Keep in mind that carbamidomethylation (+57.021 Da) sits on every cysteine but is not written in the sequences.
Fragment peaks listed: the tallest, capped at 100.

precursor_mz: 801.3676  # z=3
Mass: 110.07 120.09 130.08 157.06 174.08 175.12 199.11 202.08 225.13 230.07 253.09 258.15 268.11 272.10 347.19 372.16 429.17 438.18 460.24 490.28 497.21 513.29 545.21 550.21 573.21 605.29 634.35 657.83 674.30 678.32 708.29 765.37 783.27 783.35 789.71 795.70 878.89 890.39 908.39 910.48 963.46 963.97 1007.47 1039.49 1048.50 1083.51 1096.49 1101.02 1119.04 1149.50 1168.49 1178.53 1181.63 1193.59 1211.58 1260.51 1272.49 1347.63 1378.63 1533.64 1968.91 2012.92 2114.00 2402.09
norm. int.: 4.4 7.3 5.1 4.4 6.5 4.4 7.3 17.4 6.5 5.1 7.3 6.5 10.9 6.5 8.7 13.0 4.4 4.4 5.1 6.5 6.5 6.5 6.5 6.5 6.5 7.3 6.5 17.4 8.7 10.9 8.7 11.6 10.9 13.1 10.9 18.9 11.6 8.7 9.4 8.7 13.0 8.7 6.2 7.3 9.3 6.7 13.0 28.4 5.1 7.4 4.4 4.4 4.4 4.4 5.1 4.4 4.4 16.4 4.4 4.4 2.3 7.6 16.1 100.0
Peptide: NSSTSGLNFFHNGEFESSLAEK
Match confidence: 99%
Modifications: none | Chemical formula: C104H152N28O38 | Theoretical neutral mass: 2401.0822 Da | Observed mass: 2401.081 Da | Residues whose order the peaks leave open: N1-S2, G6-F9, H11-N12, F15-E16, S17-L19, A20-K22
Annotated peaks:
347.19,y3+
634.35,y6+
910.48,y8+
1039.49,y9+
1096.49,y10+
1347.63,y12+
674.30,y12++
963.46,y17++
2012.92,y18+
2114.00,y19+
1101.02,y20++
202.08,b2+
908.39,b9+
130.08,y1-NH3+
258.15,y2-H2O+
1048.50,y19-H2O++
372.16,b4-H2O+
890.39,b9-H2O+
174.08,a2+
795.70,prec-NH3+++
2402.09,prec+
110.07,Imm-H
963.97,y17++ iso1

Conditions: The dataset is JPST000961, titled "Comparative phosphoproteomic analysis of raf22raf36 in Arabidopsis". Organism(s): Arabidopsis thaliana. Protein cleavage by trypsin. The data come from TripleTOF 5600.